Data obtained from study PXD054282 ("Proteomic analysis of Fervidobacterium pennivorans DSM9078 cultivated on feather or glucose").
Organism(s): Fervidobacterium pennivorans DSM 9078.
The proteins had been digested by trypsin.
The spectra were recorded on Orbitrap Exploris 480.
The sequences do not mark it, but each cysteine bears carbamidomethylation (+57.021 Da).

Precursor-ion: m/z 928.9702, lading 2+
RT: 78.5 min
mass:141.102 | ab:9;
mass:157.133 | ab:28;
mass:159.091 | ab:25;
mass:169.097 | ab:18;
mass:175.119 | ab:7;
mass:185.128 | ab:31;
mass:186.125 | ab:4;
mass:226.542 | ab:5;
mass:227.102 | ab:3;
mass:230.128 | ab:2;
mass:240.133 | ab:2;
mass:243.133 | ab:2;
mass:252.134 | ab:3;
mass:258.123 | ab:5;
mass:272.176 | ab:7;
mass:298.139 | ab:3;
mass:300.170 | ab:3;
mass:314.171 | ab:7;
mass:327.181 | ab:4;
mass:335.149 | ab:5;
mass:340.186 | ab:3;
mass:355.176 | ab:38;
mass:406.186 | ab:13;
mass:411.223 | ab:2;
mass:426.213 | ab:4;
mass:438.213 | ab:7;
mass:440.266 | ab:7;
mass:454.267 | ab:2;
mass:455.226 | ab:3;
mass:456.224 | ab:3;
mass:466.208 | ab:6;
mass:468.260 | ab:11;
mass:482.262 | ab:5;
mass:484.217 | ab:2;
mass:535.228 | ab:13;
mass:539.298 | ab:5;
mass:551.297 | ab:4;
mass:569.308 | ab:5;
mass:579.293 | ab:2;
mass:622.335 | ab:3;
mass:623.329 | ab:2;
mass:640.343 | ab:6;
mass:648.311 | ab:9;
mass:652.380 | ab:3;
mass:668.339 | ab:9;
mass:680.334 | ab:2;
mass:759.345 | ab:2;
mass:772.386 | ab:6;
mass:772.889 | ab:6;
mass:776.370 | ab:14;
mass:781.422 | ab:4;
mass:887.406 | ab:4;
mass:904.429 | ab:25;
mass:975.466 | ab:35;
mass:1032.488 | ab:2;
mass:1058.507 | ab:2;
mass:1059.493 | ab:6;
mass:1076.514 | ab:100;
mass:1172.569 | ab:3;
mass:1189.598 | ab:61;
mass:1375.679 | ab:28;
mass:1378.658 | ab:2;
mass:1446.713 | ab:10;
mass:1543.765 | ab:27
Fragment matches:
175.119	y1 +R
335.149	y2 +C
406.186	y3 +A
535.228	y4 +E
648.311	y5 +I
776.370	y6 +Q
904.429	y7 +Q
975.466	y8 +A
1076.514	y9 +T
1189.598	y10 +I
1375.679	y11 +W
1446.713	y12 +A
1543.765	y13 +P
772.386	y13²⁺
185.128	b2 +AL
314.171	b3 +E
411.223	b4 +P
482.262	b5 +A
668.339	b6 +W
781.422	b7 +I
759.345	y6-NH3
887.406	y7-NH3
1058.507	y9-H2O
1059.493	y9-NH3
1172.569	y10-NH3
157.133	a2
454.267	a5
640.343	a6
141.102	int(PA-CO)
169.097	int(PA)
227.102	int(EP)
230.128	int(AW-CO)
243.133	int(LE)
258.123	int(AW)
272.176	int(WI-CO)
298.139	int(EPA)
300.170	int(WI)
340.186	int(LEP)
355.176	int(PAW)
468.260	int(PAWI)
484.217	int(EPAW)
569.308	int(PAWIT)
159.091	immonium W
772.889	y13²⁺ iso1
Suggested sequence: ALEPAWITAQQIEACR - firm
Theoretical neutral mass: 1855.9251 Da
Precursor error: +0.4 ppm
Share of listed intensity explained: 89%
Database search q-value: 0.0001
Observed mass: 1855.926 Da